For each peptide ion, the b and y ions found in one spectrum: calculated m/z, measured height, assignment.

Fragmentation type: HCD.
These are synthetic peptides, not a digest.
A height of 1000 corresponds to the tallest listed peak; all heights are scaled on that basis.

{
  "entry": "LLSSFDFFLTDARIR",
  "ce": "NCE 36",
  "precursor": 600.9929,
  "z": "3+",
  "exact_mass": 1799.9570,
  "mzs": [175.12,227.18,258.17,288.20,314.21,366.21,422.75,444.30,496.29,515.34,548.31,569.82,627.34,630.37,700.87,731.42,744.39,787.90,844.44,991.57,1138.64,1253.66],
  "intensities": [165,183,141,43,9,19,58,6,90,311,6,656,155,48,135,72,189,1000,182,61,17,15],
  "ann": ["y1","b2","y4^2","y2","b3","y6^2","y7^2","y3","y8^2","y4","b5","y9^2","y10^2","y5","y11^2","y6","y12^2","y13^2","y14^2","y8","y9","y10"]
}

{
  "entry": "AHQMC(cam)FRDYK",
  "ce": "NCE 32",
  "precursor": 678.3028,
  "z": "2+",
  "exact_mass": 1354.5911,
  "mzs": [147.11,209.10,310.18,337.16,523.72,574.25,642.78,888.40,1019.44,1046.43,1147.50],
  "intensities": [202,1000,145,162,72,71,284,175,390,173,634],
  "ann": ["y1","b2","y2","b3","b8^2","y8^2","y9^2","y6","y7","b8","y8"]
}

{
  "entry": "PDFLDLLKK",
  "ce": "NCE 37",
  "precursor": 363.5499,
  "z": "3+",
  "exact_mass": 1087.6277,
  "mzs": [147.11,213.09,275.21,360.16,388.29,501.38,588.27,616.40,729.49],
  "intensities": [258,1000,438,542,237,113,117,90,47],
  "ann": ["y1","b2","y2","b3","y3","y4","b5","y5","y6"]
}

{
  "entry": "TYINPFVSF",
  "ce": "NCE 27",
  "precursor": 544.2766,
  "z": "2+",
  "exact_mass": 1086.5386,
  "mzs": [166.09,253.12,265.12,492.25,589.30,596.31,736.37,835.43],
  "intensities": [943,1000,172,136,98,113,174,98],
  "ann": ["y1","y2","b2","b4","b5","y5","b6","b7"]
}

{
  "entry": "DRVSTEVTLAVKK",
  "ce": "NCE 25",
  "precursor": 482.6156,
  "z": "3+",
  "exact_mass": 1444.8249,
  "mzs": [147.11,223.16,275.21,279.70,330.23,344.67,371.20,374.28,379.76,394.20,444.28,444.72,445.31,458.24,494.81,501.27,536.79,558.40,559.28,587.86,650.37,659.45,688.33,758.51,787.39,887.56,888.44,1072.56,1171.63],
  "intensities": [186,23,83,178,382,121,27,150,279,87,236,357,668,73,20,44,73,526,153,24,35,751,1000,156,396,25,160,36,35],
  "ann": ["y1","y4^2","y2","y5^2","y6^2","b6^2","b3","y3","y7^2","b7^2","y8^2","b8^2","y4","b4","y9^2","b9^2","b10^2","y5","b5","y11^2","b12^2","y6","b6","y7","b7","y8","b8","b10","b11"]
}

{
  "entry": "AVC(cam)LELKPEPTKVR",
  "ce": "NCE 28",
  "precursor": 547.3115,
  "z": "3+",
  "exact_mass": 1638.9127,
  "mzs": [171.11,175.12,274.19,300.70,331.14,402.28,407.73,413.74,444.23,456.25,477.79,503.33,520.78,534.33,573.27,598.85,600.38,655.40,686.35,735.41,784.95,814.45,826.48,954.57,1040.54,1067.66,1196.70],
  "intensities": [189,20,7,65,145,10,2,80,16,2,80,10,2,94,21,228,96,386,16,1000,21,2,202,18,9,8,5],
  "ann": ["b2","y1","y2","y5^2","b3","y3","b7^2","y7^2","b4","b8^2","y8^2","y4","b9^2","y9^2","b5","y10^2","y5","y11^2","b6","y12^2","y13^2","b7","y7","y8","b9","y9","y10"]
}

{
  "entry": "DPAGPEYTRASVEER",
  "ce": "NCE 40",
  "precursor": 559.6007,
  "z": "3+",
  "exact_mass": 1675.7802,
  "mzs": [175.12,213.09,284.12,304.16,341.15,423.73,433.20,474.25,532.27,555.78,567.24,573.26,619.30,620.30,668.83,687.32,690.34,697.34,732.86,781.38,846.44],
  "intensities": [736,710,523,964,89,41,62,80,50,354,4,5,132,216,454,6,228,1000,786,27,10],
  "ann": ["y1","b2","b3","y2","b4","y7^2","y3","y8^2","y4","y9^2","b6","b11^2","y5","y10^2","y11^2","b13^2","y6","y12^2","y13^2","y14^2","y7"]
}

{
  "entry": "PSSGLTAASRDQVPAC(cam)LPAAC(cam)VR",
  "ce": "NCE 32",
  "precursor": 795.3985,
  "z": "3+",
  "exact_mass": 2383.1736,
  "mzs": [175.12,185.09,272.12,337.18,434.22,442.23,505.26,522.26,543.28,557.78,576.29,586.29,614.31,635.82,673.35,684.35,685.35,719.87,786.43,799.88,806.91,850.42,856.43,885.94,921.46,946.46,971.98,1017.50,1028.52,1043.51,1057.04,1100.55,1114.55,1144.07,1171.57,1213.62,1270.64,1341.68,1438.73,1456.70,1711.84],
  "intensities": [72,186,70,130,20,142,59,40,35,155,80,303,28,191,1000,31,25,40,163,36,25,106,26,240,358,207,814,113,108,34,266,645,708,652,88,31,241,44,27,19,18],
  "ann": ["y1","b2","b3","y6^2","y3","b5","y4","b11^2","b6","y10^2","y5","b12^2","b7","b13^2","y6","b14^2","b8","b15^2","y7","b16^2","y14^2","y15^2","b17^2","y16^2","y17^2","y8","y18^2","y9","y19^2","b11","y20^2","y21^2","y10","y22^2","b12","y11","b13","y12","b15","y13","b17"]
}

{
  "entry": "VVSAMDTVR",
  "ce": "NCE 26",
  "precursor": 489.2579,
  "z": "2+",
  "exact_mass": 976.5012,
  "mzs": [175.12,199.14,274.19,286.18,311.15,357.21,375.24,390.19,439.72,490.26,603.28,621.30,692.34,779.37,878.44],
  "intensities": [15,218,2,26,6,4,35,13,11,57,3,111,82,1000,67],
  "ann": ["y1","b2","y2","b3","y5^2","b4","y3","y7^2","y8^2","y4","b6","y5","y6","y7","y8"]
}

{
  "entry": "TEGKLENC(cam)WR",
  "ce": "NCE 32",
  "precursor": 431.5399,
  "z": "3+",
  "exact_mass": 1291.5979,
  "mzs": [175.12,231.10,261.12,288.12,318.14,361.20,439.20,503.25,521.23,529.30,531.76,596.28,635.27,658.34,764.31,877.40,1005.49],
  "intensities": [239,150,17,9,10,203,11,159,315,18,332,101,562,14,854,1000,14],
  "ann": ["y1","b2","y3^2","b3","y4^2","y2","y6^2","y7^2","y3","b5","y8^2","y9^2","y4","b6","y5","y6","y7"]
}

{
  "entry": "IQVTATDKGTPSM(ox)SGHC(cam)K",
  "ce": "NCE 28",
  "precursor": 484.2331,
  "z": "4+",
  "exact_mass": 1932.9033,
  "mzs": [147.11,242.15,294.63,307.14,341.22,368.15,444.20,460.19,474.54,498.22,501.22,508.27,510.72,531.90,539.23,564.93,588.26,596.61,603.27,607.61,660.79,711.31,735.29,746.83,797.35,822.32,919.38,1077.45],
  "intensities": [96,923,56,188,76,50,84,511,64,181,81,44,29,585,98,1000,284,143,212,203,161,493,80,828,741,55,138,54],
  "ann": ["y1","b2","y5^2","y2","b3","y6^2","y3","y8^2","y13^3","y14^3","y4","b10^2","y9^2","y15^3","y10^2","y16^3","y5","b17^3","y11^2","y17^3","y12^2","y13^2","y6","y14^2","y15^2","y7","y8","y10"]
}

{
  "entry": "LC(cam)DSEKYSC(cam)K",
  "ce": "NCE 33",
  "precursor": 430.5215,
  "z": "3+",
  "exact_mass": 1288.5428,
  "mzs": [147.11,274.12,307.14,343.17,394.18,451.21,508.72,557.24,588.74,685.33,814.38,901.41,1016.44],
  "intensities": [236,78,293,44,316,172,344,480,1000,240,94,240,86],
  "ann": ["y1","b2","y2","y5^2","y3","y7^2","y8^2","y4","y9^2","y5","y6","y7","y8"]
}

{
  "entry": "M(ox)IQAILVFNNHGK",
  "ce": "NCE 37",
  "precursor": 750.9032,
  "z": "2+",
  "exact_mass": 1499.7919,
  "mzs": [147.11,204.13,261.13,341.19,389.19,455.24,460.22,569.28,716.35,815.42,928.50,1112.62],
  "intensities": [552,95,517,651,1000,182,463,416,734,529,628,354],
  "ann": ["y1","y2","b2","y3","b3","y4","b4","y5","y6","y7","y8","y10"]
}

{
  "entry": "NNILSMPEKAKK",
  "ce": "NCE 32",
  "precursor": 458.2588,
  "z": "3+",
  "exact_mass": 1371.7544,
  "mzs": [147.11,229.09,275.21,342.18,346.24,350.72,416.24,459.76,474.34,516.30,572.84,603.38,700.44,831.48,918.51,1031.59],
  "intensities": [499,643,91,145,97,583,235,423,107,568,106,55,1000,142,306,52],
  "ann": ["y1","b2","y2","b3","y3","y6^2","y7^2","y8^2","y4","y9^2","y10^2","y5","y6","y7","y8","y9"]
}